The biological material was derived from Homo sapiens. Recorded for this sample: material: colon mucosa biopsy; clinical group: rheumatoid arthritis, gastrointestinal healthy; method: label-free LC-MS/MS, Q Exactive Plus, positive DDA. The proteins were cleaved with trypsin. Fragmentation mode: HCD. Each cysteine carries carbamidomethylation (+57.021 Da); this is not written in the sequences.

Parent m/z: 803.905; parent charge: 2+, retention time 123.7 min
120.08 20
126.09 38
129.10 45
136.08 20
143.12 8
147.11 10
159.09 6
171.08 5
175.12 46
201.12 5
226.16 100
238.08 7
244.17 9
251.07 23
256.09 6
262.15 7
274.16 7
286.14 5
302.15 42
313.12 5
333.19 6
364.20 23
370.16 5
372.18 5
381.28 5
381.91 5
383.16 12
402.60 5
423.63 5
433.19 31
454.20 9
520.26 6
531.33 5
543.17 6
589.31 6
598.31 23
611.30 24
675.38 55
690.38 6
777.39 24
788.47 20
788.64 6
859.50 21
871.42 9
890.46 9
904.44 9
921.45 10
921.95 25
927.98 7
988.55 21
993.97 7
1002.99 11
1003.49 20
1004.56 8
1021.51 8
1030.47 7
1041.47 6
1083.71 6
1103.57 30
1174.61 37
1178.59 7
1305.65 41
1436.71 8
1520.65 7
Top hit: [Acetyl]-KMMADEALGSGLVSR
Posterior probability: 98%
Mods: acetylation on the N-terminus
Elemental formula: C66H115N19O23S2
Protein: Delta(3,5)-Delta(2,4)-dienoyl-CoA isomerase, mitochondrial (ECH1, Q13011)
Protein's organism: Homo sapiens
Residues the ladder does not order: G9-S10, G11-V13
Identified fragments: 143.12 a1, 175.12 y1, 262.15 y2, 274.16 a2, 302.15 b2, 433.19 b3, 531.33 y5, 675.38 y7, 788.47 y8, 859.50 y9, 988.55 y10, 1103.57 y11, 1174.61 y12, 1305.65 y13, 1436.71 y14